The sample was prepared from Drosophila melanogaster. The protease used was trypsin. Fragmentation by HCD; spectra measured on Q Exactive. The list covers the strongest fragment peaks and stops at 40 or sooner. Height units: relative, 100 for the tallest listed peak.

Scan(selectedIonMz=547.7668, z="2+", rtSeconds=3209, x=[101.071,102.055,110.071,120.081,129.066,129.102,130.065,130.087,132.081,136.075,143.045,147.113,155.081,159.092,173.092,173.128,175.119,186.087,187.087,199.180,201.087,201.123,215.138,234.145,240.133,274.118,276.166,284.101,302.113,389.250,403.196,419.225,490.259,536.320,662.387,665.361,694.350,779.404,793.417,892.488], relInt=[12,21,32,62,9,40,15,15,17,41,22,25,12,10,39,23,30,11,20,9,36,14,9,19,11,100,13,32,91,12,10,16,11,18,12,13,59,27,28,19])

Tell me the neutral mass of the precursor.
The value is 1093.519 Da, the product of (m/z − 1.00728) and 2.

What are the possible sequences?
DWVFGAGQSK
Estimated probability: 99%
Other possibilities: n/a

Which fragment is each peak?
Q immonium 101.071
F immonium 120.081
internal GA 129.066
y1-H2O 129.102
y1-NH3 130.087
y1 147.113
W immonium 159.092
internal GQ 186.087
y2 234.145
a2 274.118
b2-H2O 284.101
b2 302.113
y4 419.225
y5 490.259
y7 694.350
y8 793.417

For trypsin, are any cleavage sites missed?
Zero missed sites.

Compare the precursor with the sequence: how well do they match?
Calculated m/z 547.7669 implies an error of -0.2 ppm.

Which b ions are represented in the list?
b2.